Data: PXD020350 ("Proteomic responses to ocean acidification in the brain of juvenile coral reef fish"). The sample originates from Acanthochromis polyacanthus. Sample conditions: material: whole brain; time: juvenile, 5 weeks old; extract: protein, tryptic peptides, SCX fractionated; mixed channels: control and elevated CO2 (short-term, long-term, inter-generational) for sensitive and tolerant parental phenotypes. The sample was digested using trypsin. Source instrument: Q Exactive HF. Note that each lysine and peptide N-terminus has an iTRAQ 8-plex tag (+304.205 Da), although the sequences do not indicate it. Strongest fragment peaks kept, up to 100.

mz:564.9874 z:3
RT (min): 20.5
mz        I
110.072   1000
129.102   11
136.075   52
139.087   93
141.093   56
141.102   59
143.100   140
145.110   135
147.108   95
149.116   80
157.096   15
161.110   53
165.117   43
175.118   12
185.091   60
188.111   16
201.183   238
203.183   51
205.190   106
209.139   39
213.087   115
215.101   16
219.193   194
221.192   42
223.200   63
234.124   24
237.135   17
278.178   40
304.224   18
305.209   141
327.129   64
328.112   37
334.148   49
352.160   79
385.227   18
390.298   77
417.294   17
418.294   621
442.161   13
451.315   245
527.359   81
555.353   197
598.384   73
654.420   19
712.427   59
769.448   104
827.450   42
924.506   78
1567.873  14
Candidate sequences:
  LHVDPDNFK (0.99)
Elemental formula: C63[13C]14H121N19[15N]2O21; Calculated monoisotopic mass: 1691.9456 Da; Explained intensity: 66%; Backbone bonds with an ion: 8 of 8; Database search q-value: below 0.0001; Residues the ladder does not order: none
Matched peaks: 110.072 = immonium H, 185.091 = int. DP-CO, 209.139 = int. HV-CO, 213.087 = int. DP, 215.101 = int. VD, 237.135 = int. HV, 278.178 = b2++, 305.209 = whole tag, 327.129 = int. PDN, 328.112 = int. DPD, 352.160 = int. HVD, 385.227 = b4++, 390.298 = a1, 418.294 = b1, 451.315 = y1, 527.359 = a2, 555.353 = b2, 598.384 = y2, 654.420 = b3, 712.427 = y3, 769.448 = b4, 827.450 = y4, 924.506 = y5